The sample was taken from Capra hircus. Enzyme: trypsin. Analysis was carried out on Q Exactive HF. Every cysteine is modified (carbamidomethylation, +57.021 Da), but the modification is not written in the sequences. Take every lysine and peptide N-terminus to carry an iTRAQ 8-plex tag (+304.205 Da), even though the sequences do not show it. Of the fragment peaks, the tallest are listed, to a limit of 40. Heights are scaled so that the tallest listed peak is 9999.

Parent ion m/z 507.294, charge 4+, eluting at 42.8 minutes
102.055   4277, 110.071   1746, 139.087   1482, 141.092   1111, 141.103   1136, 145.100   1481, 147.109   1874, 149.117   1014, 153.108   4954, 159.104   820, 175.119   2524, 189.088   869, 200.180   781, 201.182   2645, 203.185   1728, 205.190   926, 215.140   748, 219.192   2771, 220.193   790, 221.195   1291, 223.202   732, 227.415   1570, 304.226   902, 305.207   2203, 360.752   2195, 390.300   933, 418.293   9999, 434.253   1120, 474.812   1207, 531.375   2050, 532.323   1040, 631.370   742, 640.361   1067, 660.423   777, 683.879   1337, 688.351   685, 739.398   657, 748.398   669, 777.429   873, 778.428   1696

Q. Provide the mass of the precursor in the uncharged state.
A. The calculation (m/z − 1.00728) × 4 returns 2025.147 Da.

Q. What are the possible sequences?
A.
1. LIESSEDLDKLR - 99%

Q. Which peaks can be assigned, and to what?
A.
| m/z | ion |
|---|---|
| 102.055 | imm(E) |
| 175.119 | y(1) |
| 360.752 | y(3) 2+ |
| 390.300 | a(1) |
| 418.293 | b(1) |
| 474.812 | y(5) 2+ |
| 531.375 | b(2) |
| 532.323 | y(6) 2+ |
| 640.361 | y(8) 2+ |
| 660.423 | b(3) |
| 683.879 | y(9) 2+ |
| 739.398 | y(10)-H2O 2+ |
| 748.398 | y(10) 2+ |

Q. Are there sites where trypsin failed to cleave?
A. 1: after K10.

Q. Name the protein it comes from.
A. Glutathione S-transferase (A0A8C2P869), residues 34 to 45; number of other genes with the same peptide: 1.

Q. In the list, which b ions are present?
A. b1, b2 and b3.

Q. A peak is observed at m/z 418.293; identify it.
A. m/z 418.293 is labelled b(1), which refers to the first residue (L), charge 1+.